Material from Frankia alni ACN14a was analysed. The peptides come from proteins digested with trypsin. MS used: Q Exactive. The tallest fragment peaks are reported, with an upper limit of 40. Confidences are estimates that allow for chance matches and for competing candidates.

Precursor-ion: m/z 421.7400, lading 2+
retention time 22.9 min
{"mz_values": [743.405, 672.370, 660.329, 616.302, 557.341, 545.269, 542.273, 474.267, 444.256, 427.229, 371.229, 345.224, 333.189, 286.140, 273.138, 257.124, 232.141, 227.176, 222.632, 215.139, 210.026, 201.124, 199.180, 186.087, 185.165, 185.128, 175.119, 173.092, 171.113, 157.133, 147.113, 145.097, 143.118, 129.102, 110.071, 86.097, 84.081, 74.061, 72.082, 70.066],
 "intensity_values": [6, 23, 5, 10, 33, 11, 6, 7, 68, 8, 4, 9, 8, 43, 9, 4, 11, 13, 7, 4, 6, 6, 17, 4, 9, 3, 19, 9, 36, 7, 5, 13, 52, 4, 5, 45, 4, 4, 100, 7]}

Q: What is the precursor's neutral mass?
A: A neutral mass of 841.465 Da follows from (m/z − 1.00728) × 2.

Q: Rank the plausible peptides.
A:
1. VADLPATR [almost certain]

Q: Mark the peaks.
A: 70.066 Imm-P; 72.082 Imm-V; 74.061 Imm-T; 86.097 Imm-L/I; 143.118 a2; 145.097 int(AT-CO); 171.113 b2; 173.092 int(AT); 175.119 y1; 222.632 y4^2; 286.140 b3; 427.229 y4-NH3; 444.256 y4; 557.341 y5; 672.370 y6; 743.405 y7

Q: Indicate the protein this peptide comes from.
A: FMN-dependent alpha-hydroxy acid dehydrogenase (FRAAL3579, Q0RJT8), residues 56 to 63.